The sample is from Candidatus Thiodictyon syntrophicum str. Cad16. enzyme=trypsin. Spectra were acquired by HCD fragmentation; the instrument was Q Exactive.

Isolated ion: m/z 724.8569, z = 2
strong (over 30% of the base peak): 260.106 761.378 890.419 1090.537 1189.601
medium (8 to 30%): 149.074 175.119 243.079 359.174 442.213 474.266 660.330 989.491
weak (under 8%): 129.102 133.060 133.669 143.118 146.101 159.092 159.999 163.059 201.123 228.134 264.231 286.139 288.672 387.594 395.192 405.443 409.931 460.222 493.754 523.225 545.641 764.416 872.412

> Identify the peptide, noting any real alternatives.
1. MQVTVETGEGLER [99%]

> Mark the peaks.
175.119: y1+
201.123: int. VT
228.134: int. QV
243.079: b2-NH3+
260.106: b2+
359.174: b3+
442.213: b4-H2O+
460.222: b4+
474.266: y4+
660.330: y6+
761.378: y7+
872.412: y8-H2O+
890.419: y8+
989.491: y9+
1090.537: y10+
1189.601: y11+

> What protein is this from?
Trigger factor (tig, A0A2K8UC42), residues 1 to 13.

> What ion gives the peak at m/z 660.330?
That's y6+ at m/z 660.330, in other words the last 6 residues (GEGLER), charge 1+.